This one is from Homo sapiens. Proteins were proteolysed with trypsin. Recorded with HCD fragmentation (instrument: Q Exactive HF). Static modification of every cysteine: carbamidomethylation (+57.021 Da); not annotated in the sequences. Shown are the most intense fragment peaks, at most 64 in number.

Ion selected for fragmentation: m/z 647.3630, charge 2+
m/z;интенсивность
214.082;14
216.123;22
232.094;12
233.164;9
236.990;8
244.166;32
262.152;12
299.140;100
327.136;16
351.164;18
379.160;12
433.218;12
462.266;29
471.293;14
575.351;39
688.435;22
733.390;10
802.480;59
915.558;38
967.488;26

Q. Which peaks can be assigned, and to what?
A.
262.152  y2
462.266  y3
575.351  y4
688.435  y5
802.480  y6
915.558  y7
232.094  b3
379.160  b4
214.082  b3-H2O
351.164  a4

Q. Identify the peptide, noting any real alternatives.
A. SSGFLNLIK[+72.0211]SR
Conf.: probable